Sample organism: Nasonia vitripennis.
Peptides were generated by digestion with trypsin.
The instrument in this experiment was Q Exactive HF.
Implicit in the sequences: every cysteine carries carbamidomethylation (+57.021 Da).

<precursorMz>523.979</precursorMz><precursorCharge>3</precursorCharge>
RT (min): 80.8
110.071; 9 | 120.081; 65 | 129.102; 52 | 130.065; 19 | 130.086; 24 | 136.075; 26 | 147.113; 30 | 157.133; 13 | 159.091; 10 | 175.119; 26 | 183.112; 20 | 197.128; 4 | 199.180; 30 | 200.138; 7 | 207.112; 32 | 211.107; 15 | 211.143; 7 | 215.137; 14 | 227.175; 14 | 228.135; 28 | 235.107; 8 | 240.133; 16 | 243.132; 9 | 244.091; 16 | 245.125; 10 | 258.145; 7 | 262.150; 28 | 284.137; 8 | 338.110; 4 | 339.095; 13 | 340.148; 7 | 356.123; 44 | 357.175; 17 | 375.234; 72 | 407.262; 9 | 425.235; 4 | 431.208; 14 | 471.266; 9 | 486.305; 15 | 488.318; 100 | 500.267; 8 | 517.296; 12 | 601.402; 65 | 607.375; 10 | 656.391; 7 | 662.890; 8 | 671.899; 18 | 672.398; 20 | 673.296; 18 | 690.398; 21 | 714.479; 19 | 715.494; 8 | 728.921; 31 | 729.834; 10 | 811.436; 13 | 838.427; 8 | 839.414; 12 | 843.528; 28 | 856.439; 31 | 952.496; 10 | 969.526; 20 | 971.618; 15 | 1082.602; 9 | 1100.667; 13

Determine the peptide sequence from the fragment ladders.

The precursor at m/z 523.979, charge 3+, has a neutral mass of 1568.915 Da.

y ladder, read from the C-terminal end, beginning with water plus a proton (19.018):
y1 175.119: +156.101 = R
y2 262.150: +87.031 = S
y3 375.234: +113.084 = L/I
y4 488.318: +113.084 = L/I
y5 601.402: +113.084 = L/I
y6 714.479: +113.077 = L/I
y7 843.528: +129.049 = E
y8 971.618: +128.090 = K
y9 1100.667: +129.049 = E
From the last y ion to the intact peptide (MH+): 469.26 = a gap, not read here

b series, N-terminal residue first, counted from a proton (1.007):
b2 228.135: +227.128 = a gap that fits A + R, or L/I + N, or Q + V (order open)
b3 357.175: +129.040 = E
b 856.439: +499.264 = a gap, not read here
b 969.526: +113.087 = L/I
b 1082.602: +113.076 = L/I

From b 357.175, y 1100.667 and the neutral mass: 113.09 = L/I

These steps get as far as [227.128]ELEKELLLLSR, leaving the gaps open. I and L are not distinguished.

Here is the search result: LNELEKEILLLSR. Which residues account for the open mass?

227.128 = LN (calculated 227.127)
Total: 1568.914 Da calculated, 1568.915 Da from the precursor.

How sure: confident
Peak annotations: y1 at 175.12, internal IL-CO at 199.18, a2 at 200.14, b2-NH3 at 211.11, internal EL-CO at 215.14, internal IL at 227.18, b2 at 228.14, internal EK-H2O at 240.13, internal EL at 243.13, internal NE at 244.09, y2-NH3 at 245.13, internal EK at 258.15, y2 at 262.15, b3-NH3 at 340.15, b3 at 357.18, y3 at 375.23, y4 at 488.32, internal ELEK at 500.27, y5 at 601.40, y10 2+ at 607.38, y11-H2O 2+ at 662.89, y11 2+ at 671.90, y11 2+ iso1 at 672.40, y6 at 714.48, y12 2+ at 728.92, b7-H2O at 838.43, b7-NH3 at 839.41, y7 at 843.53, b7 at 856.44, b8-NH3 at 952.50, b8 at 969.53, y8 at 971.62, b9 at 1082.60, y9 at 1100.67